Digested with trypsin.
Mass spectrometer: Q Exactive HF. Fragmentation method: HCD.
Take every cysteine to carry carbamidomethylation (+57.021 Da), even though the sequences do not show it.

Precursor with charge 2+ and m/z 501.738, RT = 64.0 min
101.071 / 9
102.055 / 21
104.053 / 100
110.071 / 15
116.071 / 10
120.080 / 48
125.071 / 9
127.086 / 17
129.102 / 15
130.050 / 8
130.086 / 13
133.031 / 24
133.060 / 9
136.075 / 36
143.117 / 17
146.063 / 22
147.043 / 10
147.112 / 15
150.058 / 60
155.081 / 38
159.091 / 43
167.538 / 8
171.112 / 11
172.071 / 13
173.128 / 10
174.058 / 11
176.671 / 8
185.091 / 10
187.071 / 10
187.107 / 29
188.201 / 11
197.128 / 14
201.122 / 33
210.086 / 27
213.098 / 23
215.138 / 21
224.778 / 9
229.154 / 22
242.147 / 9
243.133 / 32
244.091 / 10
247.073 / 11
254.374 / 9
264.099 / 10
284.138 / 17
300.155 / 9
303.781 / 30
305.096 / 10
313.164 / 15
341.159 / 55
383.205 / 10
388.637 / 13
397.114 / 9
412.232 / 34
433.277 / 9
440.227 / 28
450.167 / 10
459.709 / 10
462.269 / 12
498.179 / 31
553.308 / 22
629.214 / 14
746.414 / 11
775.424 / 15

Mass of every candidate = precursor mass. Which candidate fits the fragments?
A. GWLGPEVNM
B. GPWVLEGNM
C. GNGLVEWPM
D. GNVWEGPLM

Final answer: B, GPWVLEGNM. Matches (b and y ions) = 2 for A, 7 for B, 2 for C and 2 for D.

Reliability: confident, 99%
Interpreted peaks:
m/z 104.053: Imm-M
m/z 150.058: y1
m/z 341.159: b3
m/z 159.091: Imm-W
m/z 155.081: b2
m/z 412.232: a4
m/z 440.227: b4
m/z 553.308: b5
m/z 102.055: Imm-E
m/z 127.086: a2
m/z 313.164: a3
m/z 247.073: y2-NH3
m/z 383.205: internal PWV
m/z 264.099: y2
m/z 450.167: y4
m/z 300.155: internal LEG